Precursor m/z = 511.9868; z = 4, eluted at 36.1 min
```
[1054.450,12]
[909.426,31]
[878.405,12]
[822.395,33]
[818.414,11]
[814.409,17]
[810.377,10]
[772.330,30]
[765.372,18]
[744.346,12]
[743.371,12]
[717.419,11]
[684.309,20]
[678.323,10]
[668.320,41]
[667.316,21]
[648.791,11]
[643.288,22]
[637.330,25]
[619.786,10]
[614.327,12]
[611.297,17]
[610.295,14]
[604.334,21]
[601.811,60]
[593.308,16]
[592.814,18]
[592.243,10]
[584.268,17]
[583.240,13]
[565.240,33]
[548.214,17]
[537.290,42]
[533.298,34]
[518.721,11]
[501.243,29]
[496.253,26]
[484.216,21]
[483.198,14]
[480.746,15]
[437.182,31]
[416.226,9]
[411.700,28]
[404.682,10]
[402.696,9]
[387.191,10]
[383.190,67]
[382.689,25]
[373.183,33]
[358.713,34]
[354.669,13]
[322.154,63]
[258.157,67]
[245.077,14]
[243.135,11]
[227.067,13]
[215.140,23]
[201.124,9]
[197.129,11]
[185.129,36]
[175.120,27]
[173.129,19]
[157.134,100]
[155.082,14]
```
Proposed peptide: ALEDETKNHEAQ[Deamidated]IQDM[Oxidation]R (confidence 99%)
Modified residues: deamidation on Q12 and oxidation on M16; Calculated mass: 2043.9167 Da; Cleavages seen: 9 of 16; Source protein: Myosin-10 (Myh10, Q61879); Location: 1182-1198; Protein's organism: Mus musculus; Neutral mass: 2043.918 Da
Labelled peaks:
157.134  a2
175.120  y1
185.129  b2
258.157  y2-CH4SO
322.154  y2
373.183  y3-CH4SO
437.182  y3
501.243  y4-CH4SO
548.214  y4-NH3
565.240  y4
584.268  b10 2+
614.327  y5-CH4SO
619.786  b11 2+
678.323  y5
684.309  b12 2+
743.371  y6-CH4SO
744.346  y12 2+
814.409  y7-CH4SO
878.405  y7

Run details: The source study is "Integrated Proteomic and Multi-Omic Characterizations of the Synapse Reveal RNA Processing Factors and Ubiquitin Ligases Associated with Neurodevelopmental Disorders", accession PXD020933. The study's record names Homo sapiens and Mus musculus. The digesting enzyme was trypsin. Peptides were fragmented with HCD and the spectra were recorded on Q Exactive.